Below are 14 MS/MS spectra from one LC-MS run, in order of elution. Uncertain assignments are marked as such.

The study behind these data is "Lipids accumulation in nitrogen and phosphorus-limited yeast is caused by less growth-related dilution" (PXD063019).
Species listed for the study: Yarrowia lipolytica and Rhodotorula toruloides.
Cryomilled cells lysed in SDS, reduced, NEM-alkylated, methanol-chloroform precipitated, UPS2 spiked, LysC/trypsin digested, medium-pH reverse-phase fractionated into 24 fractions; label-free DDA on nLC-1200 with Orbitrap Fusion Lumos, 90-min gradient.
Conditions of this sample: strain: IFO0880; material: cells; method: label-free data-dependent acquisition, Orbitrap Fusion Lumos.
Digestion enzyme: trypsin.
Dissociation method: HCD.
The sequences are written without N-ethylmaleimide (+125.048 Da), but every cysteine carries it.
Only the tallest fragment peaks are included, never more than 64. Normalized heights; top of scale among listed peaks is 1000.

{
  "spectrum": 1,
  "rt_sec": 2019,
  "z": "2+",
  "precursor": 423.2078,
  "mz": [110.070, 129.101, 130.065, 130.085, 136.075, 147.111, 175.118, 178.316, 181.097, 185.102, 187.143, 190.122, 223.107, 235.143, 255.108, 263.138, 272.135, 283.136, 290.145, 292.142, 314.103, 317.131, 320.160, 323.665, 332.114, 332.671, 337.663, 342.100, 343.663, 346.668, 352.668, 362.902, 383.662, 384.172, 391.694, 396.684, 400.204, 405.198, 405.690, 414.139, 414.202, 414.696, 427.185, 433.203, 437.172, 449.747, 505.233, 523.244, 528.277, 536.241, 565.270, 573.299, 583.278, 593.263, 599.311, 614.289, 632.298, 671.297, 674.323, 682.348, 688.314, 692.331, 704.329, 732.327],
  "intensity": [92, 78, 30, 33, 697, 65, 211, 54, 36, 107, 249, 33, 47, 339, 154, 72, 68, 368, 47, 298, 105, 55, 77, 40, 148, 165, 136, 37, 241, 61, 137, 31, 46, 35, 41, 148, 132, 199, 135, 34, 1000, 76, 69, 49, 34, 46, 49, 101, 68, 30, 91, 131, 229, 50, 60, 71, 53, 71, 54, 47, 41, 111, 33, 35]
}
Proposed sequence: YVGVIDR, carrying an aluminium ion in place of three protons (+23.958 Da) at an undetermined site
How sure: fairly confident
Other candidates: none
What each peak is: 175.118 is y1, 314.103 is y2, 427.185 is y3, 583.278 is y5, 292.142 is y5++, 682.348 is y6, 263.138 is b2, 320.160 is b3, 671.297 is b6, 565.270 is y5-H2O, 283.136 is y5-H2O++, 332.671 is y6-H2O++, 235.143 is a2, 414.202 is precursor-H2O++, 414.696 is precursor-NH3++, 136.075 is Y immonium

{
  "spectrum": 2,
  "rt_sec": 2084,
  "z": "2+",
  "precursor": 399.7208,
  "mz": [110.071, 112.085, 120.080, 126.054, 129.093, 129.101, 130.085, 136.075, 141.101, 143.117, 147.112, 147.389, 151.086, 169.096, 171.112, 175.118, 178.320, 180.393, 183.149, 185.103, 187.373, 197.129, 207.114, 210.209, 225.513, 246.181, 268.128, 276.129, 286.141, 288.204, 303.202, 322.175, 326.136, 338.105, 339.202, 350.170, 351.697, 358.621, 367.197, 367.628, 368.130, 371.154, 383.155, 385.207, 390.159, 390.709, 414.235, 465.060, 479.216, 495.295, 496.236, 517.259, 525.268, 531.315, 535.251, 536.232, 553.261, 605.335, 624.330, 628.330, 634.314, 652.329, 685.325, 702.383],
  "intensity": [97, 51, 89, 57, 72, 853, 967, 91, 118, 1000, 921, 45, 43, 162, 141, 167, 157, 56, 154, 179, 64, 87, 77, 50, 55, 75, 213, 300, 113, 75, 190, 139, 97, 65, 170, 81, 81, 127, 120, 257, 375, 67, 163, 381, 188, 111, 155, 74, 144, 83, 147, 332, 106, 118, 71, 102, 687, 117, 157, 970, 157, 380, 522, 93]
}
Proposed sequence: GID(-h2o)VEGVK
How sure: fairly confident
Other candidates: GIDVE(-h2o)GVK (doubtful)
Too few site-determining ions to place the modification firmly.
Molecular formula: C35H59N9O12; Explained intensity: 62%; Order not shown by the fragments: G1-I2
What each peak is (top candidate): 147.112 is y1, 246.181 is y2, 303.202 is y3, 531.315 is y5, 628.330 is y6, 171.112 is b2, 268.128 is b3, 367.197 is b4, 496.236 is b5, 553.261 is b6, 652.329 is b7, 129.101 is y1-H2O, 130.085 is y1-NH3, 414.235 is y4-H2O, 535.251 is b6-H2O, 634.314 is b7-H2O, 143.117 is a2, 339.202 is a4, 525.268 is a6, 624.330 is a7, 390.709 is precursor-H2O++, 286.141 is int VEG, 326.136 is int D(-h2o)VE, 383.155 is int D(-h2o)VEG, 385.207 is int VEGV

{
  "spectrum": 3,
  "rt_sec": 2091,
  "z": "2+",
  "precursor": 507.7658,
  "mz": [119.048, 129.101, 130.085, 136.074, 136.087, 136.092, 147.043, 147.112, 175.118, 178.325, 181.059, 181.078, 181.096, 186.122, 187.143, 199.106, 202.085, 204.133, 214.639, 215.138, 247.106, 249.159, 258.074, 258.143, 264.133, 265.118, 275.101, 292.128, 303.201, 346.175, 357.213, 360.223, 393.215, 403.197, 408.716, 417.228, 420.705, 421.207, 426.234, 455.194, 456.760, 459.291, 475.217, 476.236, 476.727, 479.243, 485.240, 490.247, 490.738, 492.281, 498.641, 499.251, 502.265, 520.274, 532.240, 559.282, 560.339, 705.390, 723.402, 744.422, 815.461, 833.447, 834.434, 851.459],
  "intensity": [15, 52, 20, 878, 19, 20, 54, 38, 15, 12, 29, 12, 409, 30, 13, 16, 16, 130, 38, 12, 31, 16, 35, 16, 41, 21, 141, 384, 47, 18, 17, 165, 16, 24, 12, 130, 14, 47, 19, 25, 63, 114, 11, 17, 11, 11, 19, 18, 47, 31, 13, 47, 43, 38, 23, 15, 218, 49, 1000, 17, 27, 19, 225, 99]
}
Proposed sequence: YQYTVGVGK
How sure: confident
Other candidates: none
Molecular formula: C47H71N11O14; Explained intensity: 77%; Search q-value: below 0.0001; Termini: one end was not made by the enzyme; Order not shown by the fragments: none
What each peak is: 147.112 is y1, 204.133 is y2, 303.201 is y3, 360.223 is y4, 459.291 is y5, 560.339 is y6, 723.402 is y7, 851.459 is y8, 426.234 is y8++, 292.128 is b2, 455.194 is b3, 129.101 is y1-H2O, 130.085 is y1-NH3, 186.122 is y2-H2O, 705.390 is y7-H2O, 833.447 is y8-H2O, 834.434 is y8-NH3, 417.228 is y8-H2O++, 275.101 is b2-NH3, 264.133 is a2, 499.251 is precursor-NH3++, 247.106 is int YT-H2O, 258.143 is int TVG, 265.118 is int YT, 357.213 is int TVGV, 421.207 is int YTVG, 136.074 is Y immonium

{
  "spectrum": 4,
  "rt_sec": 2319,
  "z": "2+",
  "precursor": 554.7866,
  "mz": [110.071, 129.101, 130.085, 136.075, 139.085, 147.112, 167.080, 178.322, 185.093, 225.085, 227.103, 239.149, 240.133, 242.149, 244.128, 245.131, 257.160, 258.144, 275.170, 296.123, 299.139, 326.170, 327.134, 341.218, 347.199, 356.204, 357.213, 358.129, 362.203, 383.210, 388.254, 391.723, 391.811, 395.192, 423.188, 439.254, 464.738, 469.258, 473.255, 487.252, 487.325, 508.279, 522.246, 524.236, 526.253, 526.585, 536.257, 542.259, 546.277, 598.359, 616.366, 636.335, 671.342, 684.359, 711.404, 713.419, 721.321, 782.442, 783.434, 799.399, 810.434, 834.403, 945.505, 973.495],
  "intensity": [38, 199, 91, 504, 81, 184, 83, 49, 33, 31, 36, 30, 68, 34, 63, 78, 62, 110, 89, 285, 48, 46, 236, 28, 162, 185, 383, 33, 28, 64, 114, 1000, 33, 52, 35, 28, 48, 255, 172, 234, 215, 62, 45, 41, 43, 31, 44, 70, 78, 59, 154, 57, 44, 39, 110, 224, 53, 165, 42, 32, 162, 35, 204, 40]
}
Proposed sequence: YYS(-h2o)PEVIQK
How sure: fairly confident
Other candidates: none
Molecular formula: C53H77N11O15; Explained intensity: 70%; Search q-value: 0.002; Order not shown by the fragments: none
What each peak is: 147.112 is y1, 275.170 is y2, 388.254 is y3, 487.325 is y4, 616.366 is y5, 713.419 is y6, 357.213 is y6++, 782.442 is y7, 391.723 is y7++, 945.505 is y8, 473.255 is y8++, 327.134 is b2, 721.321 is b6, 834.403 is b7, 129.101 is y1-H2O, 130.085 is y1-NH3, 257.160 is y2-H2O, 258.144 is y2-NH3, 598.359 is y5-H2O, 383.210 is y7-NH3++, 464.738 is y8-NH3++, 299.139 is a2, 546.277 is precursor-NH3++, 139.085 is int S(-h2o)P-CO, 167.080 is int S(-h2o)P, 227.103 is int PE, 242.149 is int IQ, 296.123 is int S(-h2o)PE, 326.170 is int PEV, 341.218 is int VIQ, 395.192 is int S(-h2o)PEV, 439.254 is int PEVI, 136.075 is Y immonium

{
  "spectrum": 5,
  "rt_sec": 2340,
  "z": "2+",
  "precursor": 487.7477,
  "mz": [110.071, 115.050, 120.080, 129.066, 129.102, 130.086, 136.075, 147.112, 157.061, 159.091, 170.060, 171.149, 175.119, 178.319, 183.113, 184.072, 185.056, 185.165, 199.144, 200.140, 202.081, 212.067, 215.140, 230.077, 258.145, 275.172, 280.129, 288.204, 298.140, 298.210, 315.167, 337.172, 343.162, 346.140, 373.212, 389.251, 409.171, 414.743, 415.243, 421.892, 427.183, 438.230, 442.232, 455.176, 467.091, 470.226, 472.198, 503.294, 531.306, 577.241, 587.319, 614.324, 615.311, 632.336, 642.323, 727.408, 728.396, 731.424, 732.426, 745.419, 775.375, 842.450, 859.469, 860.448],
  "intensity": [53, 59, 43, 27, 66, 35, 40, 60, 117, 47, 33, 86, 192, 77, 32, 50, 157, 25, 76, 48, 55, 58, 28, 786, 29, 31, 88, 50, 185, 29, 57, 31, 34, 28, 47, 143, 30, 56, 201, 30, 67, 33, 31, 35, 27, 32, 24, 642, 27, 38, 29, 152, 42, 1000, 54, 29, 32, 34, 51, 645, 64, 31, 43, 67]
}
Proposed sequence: NN(deam)IENTLR
How sure: leaning
Other candidates: N(deam)NIENTLR (doubtful)
Too few site-determining ions to place the modification firmly.
What each peak is (top candidate): 175.119 is y1, 288.204 is y2, 389.251 is y3, 503.294 is y4, 632.336 is y5, 745.419 is y6, 373.212 is y6++, 860.448 is y7, 230.077 is b2, 343.162 is b3, 614.324 is y5-H2O, 615.311 is y5-NH3, 727.408 is y6-H2O, 728.396 is y6-NH3, 212.067 is b2-H2O, 455.176 is b4-NH3, 202.081 is a2, 315.167 is a3, 215.140 is int TL

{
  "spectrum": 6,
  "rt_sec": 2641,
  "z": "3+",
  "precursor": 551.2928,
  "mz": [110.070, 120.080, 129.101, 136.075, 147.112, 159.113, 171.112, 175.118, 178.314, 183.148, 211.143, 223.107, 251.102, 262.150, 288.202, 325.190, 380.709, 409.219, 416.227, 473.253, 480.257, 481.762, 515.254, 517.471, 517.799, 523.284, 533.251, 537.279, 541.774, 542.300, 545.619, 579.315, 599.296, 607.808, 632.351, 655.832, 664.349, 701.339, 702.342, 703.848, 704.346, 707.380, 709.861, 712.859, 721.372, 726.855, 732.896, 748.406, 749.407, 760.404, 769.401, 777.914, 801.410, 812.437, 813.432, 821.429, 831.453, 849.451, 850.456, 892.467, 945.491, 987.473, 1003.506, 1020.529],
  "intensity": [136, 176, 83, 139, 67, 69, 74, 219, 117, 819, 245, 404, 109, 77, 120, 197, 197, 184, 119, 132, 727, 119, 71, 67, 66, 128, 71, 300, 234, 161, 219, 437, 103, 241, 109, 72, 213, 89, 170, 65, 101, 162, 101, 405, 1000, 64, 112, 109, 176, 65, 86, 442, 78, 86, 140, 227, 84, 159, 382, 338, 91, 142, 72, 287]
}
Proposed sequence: PINLGHQANQVAFSR
How sure: confident
Other candidates: none
Molecular formula: C72H114N24O21; Explained intensity: 68%; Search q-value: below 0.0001; Order not shown by the fragments: G5-H6
What each peak is: 175.118 is y1, 262.150 is y2, 409.219 is y3, 480.257 is y4, 579.315 is y5, 707.380 is y6, 821.429 is y7, 892.467 is y8, 1020.529 is y9, 607.808 is y11++, 664.349 is y12++, 721.372 is y13++, 777.914 is y14++, 211.143 is b2, 325.190 is b3, 632.351 is b6, 760.404 is b7, 380.709 is b7++, 831.453 is b8, 416.227 is b8++, 945.491 is b9, 473.253 is b9++, 537.279 is b10++, 1003.506 is y9-NH3, 599.296 is y11-NH3++, 655.832 is y12-NH3++, 712.859 is y13-NH3++, 769.401 is y14-NH3++, 813.432 is b8-H2O, 183.148 is a2, 545.619 is precursor-NH3+++, 171.112 is int LG, 110.070 is H immonium, 120.080 is F immonium

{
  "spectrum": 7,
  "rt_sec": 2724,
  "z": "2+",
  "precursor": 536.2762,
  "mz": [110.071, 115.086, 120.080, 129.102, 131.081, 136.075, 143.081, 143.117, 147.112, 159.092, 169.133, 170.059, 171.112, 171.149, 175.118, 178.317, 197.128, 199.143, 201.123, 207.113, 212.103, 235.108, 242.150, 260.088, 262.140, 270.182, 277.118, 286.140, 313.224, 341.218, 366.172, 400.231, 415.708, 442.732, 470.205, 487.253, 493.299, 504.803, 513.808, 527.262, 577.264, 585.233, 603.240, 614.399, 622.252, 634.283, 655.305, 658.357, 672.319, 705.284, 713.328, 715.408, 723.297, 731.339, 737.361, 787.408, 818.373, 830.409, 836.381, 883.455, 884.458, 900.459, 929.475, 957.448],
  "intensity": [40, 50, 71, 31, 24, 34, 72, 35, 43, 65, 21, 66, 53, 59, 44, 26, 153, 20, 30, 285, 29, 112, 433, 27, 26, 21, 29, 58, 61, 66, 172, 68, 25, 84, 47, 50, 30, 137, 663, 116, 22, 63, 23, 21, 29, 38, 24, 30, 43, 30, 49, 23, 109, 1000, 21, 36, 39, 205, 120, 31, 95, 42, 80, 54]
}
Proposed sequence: AAVVPGWEDK
How sure: confident
Other candidates: none
Molecular formula: C49H74N12O15; Explained intensity: 51%; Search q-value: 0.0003; Order not shown by the fragments: W7-E8
What each peak is: 147.112 is y1, 262.140 is y2, 577.264 is y4, 634.283 is y5, 731.339 is y6, 366.172 is y6++, 830.409 is y7, 415.708 is y7++, 929.475 is y8, 143.081 is b2, 242.150 is b3, 341.218 is b4, 129.102 is y1-H2O, 713.328 is y6-H2O, 115.086 is a2, 313.224 is a4, 143.117 is int AV-CO, 169.133 is int VP-CO, 171.112 is int AV, 171.149 is int VV-CO, 197.128 is int VP, 199.143 is int VV, 270.182 is int AVV, 470.205 is int PGWE, 585.233 is int PGWED, 159.092 is W immonium

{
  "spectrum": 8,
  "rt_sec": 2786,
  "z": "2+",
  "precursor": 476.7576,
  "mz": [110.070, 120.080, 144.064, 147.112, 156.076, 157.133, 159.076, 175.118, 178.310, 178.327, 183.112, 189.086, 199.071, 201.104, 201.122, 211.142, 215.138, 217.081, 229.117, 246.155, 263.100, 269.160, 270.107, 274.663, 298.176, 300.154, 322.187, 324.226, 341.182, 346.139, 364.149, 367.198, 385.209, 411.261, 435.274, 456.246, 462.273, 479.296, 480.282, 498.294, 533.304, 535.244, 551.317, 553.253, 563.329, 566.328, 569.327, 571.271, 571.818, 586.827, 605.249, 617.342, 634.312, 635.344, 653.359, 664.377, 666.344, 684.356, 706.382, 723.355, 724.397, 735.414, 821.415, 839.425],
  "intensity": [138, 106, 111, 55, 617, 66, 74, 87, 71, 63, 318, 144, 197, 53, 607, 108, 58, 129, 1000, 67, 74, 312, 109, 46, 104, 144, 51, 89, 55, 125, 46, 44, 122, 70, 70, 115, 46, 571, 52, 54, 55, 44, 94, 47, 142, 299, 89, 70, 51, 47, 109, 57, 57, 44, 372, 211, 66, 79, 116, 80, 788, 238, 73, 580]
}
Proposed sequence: LDASSPLIH
How sure: confident
Other candidates: none
Molecular formula: C42H69N11O14; Explained intensity: 64%; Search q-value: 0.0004; Termini: one end was not made by the enzyme; Order not shown by the fragments: none
What each peak is: 156.076 is y1, 269.160 is y2, 479.296 is y4, 566.328 is y5, 653.359 is y6, 724.397 is y7, 839.425 is y8, 229.117 is b2, 300.154 is b3, 571.271 is b6, 684.356 is b7, 274.663 is y5-H2O++, 635.344 is y6-H2O, 706.382 is y7-H2O, 821.415 is y8-H2O, 666.344 is b7-H2O, 201.122 is a2, 159.076 is int AS, 211.142 is int PL, 298.176 is int SPL, 324.226 is int PLI, 385.209 is int SSPL, 411.261 is int SPLI, 110.070 is H immonium

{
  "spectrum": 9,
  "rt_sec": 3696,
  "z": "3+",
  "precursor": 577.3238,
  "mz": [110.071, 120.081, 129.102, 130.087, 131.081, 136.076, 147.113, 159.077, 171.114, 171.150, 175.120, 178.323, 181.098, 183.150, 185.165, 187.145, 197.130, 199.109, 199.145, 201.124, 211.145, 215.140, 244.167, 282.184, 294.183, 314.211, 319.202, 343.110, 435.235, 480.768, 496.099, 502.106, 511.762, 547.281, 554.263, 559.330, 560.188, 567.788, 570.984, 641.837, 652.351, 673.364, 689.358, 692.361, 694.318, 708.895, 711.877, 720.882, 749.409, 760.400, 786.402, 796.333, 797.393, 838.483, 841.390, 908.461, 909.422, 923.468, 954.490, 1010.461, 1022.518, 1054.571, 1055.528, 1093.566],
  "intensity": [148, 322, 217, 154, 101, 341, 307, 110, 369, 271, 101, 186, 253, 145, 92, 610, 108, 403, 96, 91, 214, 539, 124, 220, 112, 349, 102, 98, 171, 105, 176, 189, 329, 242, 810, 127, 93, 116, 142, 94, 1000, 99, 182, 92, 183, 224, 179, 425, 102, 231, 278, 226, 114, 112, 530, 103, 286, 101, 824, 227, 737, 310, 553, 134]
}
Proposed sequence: TLVLPLAPQASETHPR
How sure: fairly confident
Other candidates: none
Molecular formula: C77H128N22O23; Explained intensity: 30%; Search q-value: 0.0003; Termini: one end was not made by the enzyme; Order not shown by the fragments: T1-L2, P5-L6, P8-Q9, A10-P15
What each peak is: 175.120 is y1, 797.393 is y7, 1022.518 is y9, 511.762 is y9++, 1093.566 is y10, 547.281 is y10++, 652.351 is y12++, 708.895 is y13++, 215.140 is b2, 314.211 is b3, 197.130 is b2-H2O, 187.145 is a2, 282.184 is int PLA, 110.071 is H immonium

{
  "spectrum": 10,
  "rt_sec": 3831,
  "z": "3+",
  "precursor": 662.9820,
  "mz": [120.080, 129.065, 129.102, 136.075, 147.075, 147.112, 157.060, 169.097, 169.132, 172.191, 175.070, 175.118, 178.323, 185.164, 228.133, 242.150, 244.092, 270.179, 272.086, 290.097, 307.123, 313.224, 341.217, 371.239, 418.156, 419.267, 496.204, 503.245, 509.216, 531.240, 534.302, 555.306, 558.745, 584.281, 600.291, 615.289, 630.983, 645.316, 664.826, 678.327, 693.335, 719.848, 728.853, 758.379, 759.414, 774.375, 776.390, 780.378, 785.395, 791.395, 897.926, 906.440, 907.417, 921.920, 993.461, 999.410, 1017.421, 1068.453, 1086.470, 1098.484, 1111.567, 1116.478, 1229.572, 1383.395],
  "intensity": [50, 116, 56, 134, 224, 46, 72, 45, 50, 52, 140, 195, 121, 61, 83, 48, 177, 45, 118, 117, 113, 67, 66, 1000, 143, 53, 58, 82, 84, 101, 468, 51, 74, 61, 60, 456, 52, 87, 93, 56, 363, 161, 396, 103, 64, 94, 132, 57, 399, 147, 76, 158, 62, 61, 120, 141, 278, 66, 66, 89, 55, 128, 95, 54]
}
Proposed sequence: SSDQLAGVIVSDQEYPVR plus an aluminium ion in place of three protons (+23.958 Da), site not determined
How sure: fairly confident
Other candidates: none
What each peak is: 175.118 is y1, 371.239 is y3, 534.302 is y4, 791.395 is y6, 1017.421 is y8, 509.216 is y8++, 1116.478 is y9, 558.745 is y9++, 1229.572 is y10, 615.289 is y10++, 664.826 is y11++, 693.335 is y12++, 728.853 is y13++, 785.395 is y14++, 175.070 is b2, 290.097 is b3, 418.156 is b4, 531.240 is b5, 774.375 is y6-NH3, 999.410 is y8-H2O, 1098.484 is y9-H2O, 719.848 is y13-H2O++, 776.390 is y14-H2O++, 897.926 is y16-H2O++, 157.060 is b2-H2O, 272.086 is b3-H2O, 147.075 is a2, 503.245 is a5, 129.065 is int AG, 228.133 is int AGV, 242.150 is int QL, 244.092 is int DQ, 270.179 is int GVI, 341.217 is int LAGV, 136.075 is Y immonium

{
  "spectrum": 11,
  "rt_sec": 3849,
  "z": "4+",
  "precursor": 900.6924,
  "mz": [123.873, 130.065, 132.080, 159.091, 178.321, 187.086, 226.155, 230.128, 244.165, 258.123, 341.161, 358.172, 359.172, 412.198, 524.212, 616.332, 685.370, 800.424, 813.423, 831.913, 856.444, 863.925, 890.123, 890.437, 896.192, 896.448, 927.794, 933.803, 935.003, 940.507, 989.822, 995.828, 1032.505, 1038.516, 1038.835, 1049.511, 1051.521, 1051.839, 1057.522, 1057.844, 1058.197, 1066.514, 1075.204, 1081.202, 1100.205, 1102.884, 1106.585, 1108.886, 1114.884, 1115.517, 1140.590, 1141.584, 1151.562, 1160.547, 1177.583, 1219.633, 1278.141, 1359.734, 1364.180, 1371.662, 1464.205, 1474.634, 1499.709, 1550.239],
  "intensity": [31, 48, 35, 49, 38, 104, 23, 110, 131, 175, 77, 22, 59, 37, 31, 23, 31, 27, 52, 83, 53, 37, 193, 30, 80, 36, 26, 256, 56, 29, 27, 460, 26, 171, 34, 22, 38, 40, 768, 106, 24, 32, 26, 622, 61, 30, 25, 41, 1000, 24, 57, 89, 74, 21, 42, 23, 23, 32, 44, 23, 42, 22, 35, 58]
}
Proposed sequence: AWTAGQWMTERPGGSDVGLTETTARPLNPSSTPK
How sure: fairly confident
Other candidates: none
Molecular formula: C155H243N45O52S; Explained intensity: 76%; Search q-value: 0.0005; Protein match: Acyl-CoA dehydrogenase/oxidase, N-terminal and middle domain-containing protein (FGENESH: predicted gene_1.710, A0A0K3C5B5); Order not shown by the fragments: A1-W2, P12-D16, V17-L19, T20-E21, T22-R25, P26-N28, P29-T32, P33-K34
What each peak is: 244.165 is y2, 616.332 is y6, 940.507 is y9, 685.370 is y13++, 800.424 is y15++, 935.003 is y18++, 1141.584 is y23++, 1219.633 is y24++, 813.423 is y24+++, 856.444 is y25+++, 890.123 is y26+++, 933.803 is y27+++, 995.828 is y28+++, 1038.516 is y29+++, 1057.522 is y30+++, 1081.202 is y31+++, 1114.884 is y32+++, 258.123 is b2, 359.172 is b3, 226.155 is y2-H2O, 341.161 is b3-H2O, 412.198 is b4-H2O, 230.128 is a2, 896.192 is precursor-H2O++++, 358.172 is int TAGQ, 159.091 is W immonium, 896.448 is precursor-H2O++++ iso1

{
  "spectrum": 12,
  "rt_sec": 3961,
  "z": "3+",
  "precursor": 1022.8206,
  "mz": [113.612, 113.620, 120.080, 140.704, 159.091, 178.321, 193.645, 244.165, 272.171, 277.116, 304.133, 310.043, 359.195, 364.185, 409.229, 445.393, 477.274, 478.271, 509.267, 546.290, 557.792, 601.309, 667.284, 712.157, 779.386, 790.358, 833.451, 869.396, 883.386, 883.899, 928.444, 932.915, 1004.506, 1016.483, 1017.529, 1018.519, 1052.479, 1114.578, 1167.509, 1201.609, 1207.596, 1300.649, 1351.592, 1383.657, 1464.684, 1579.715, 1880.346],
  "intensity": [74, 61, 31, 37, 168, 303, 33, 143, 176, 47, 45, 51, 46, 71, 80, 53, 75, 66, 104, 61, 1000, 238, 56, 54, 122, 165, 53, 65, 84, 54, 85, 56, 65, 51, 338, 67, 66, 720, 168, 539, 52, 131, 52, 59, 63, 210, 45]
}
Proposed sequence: SSFESNPFRDPSLDWVSPPSSSIHHPR isolated at M+1
How sure: confident
Other candidates: none
Molecular formula: C136H197N39O43; Explained intensity: 72%; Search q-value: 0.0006; Order not shown by the fragments: S1-N6, P7-R9, P11-S12, P19-S20, S21-I23, P26-R27
What each peak is: 272.171 is y2, 409.229 is y3, 546.290 is y4, 833.451 is y7, 1017.529 is y9, 509.267 is y9++, 1114.578 is y10, 557.792 is y10++, 1201.609 is y11, 601.309 is y11++, 1207.596 is y21++, 1052.479 is b9, 1167.509 is b10, 1351.592 is b12, 1464.684 is b13, 1579.715 is b14, 790.358 is b14++, 883.386 is b15++, 932.915 is b16++, 304.133 is b3-H2O, 667.284 is b12-H2O++, 1016.483 is precursor-H2O+++, 120.080 is F immonium, 159.091 is W immonium

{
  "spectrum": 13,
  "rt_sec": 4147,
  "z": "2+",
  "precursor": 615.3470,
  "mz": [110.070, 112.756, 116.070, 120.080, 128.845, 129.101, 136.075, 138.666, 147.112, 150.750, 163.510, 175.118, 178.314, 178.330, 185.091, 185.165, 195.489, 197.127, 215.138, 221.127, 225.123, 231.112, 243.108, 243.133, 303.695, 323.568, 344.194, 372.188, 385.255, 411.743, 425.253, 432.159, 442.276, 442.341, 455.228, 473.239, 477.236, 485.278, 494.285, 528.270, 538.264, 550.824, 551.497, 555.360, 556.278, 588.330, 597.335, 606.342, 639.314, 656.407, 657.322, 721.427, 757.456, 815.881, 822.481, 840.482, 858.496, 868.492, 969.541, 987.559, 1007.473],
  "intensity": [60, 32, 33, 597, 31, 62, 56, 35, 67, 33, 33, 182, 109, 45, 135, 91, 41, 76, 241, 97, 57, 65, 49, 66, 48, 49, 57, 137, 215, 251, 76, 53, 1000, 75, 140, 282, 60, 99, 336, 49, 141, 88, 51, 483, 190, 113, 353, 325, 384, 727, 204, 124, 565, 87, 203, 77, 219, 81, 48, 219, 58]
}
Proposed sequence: ELFT(-h2o)TTIGPIR
How sure: leaning
Other candidates: none
What each peak is: 175.118 is y1, 385.255 is y3, 442.276 is y4, 555.360 is y5, 656.407 is y6, 757.456 is y7, 987.559 is y9, 494.285 is y9++, 550.824 is y10++, 243.133 is b2, 473.239 is b4, 425.253 is y4-NH3, 822.481 is y8-H2O, 411.743 is y8-H2O++, 969.541 is y9-H2O, 485.278 is y9-H2O++, 225.123 is b2-H2O, 372.188 is b3-H2O, 455.228 is b4-H2O, 556.278 is b5-H2O, 657.322 is b6-H2O, 215.138 is a2, 606.342 is precursor-H2O++, 185.091 is int T(-h2o)T, 231.112 is int FT(-h2o), 344.194 is int LFT(-h2o), 120.080 is F immonium

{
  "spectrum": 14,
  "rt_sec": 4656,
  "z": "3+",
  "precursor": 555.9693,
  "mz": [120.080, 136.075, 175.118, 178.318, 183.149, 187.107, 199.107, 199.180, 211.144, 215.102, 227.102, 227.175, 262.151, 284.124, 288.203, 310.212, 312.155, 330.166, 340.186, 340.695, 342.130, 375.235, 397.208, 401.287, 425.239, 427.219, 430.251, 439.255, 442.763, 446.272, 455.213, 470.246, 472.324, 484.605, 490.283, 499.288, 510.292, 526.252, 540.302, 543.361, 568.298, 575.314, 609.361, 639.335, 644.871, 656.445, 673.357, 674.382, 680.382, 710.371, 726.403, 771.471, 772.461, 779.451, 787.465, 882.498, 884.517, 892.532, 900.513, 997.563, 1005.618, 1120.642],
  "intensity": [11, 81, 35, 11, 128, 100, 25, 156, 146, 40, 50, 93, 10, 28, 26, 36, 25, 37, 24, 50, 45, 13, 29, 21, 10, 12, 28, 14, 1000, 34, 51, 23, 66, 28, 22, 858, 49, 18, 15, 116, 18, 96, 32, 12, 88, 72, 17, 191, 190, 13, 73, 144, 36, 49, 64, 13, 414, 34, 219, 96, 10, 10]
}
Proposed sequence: DVYPADLLVPISHAR
How sure: fairly confident
Other candidates: none
Molecular formula: C76H120N20O22; Explained intensity: 15%; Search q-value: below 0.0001; Protein match: 2,5-diamino-6-ribosylamino-4(3H)-pyrimidinone 5'-phosphate reductase (FGENESH: predicted gene_9.493, A0A0K3CQ42); Order not shown by the fragments: D1-V2, P4-A5, P10-I11, S12-A14
What each peak is: 175.118 is y1, 470.246 is y4, 680.382 is y6, 340.695 is y6++, 779.451 is y7, 892.532 is y8, 1005.618 is y9, 1120.642 is y10, 644.871 is y12++, 430.251 is y12+++, 726.403 is y13++, 484.605 is y13+++, 215.102 is b2, 187.107 is a2, 136.075 is Y immonium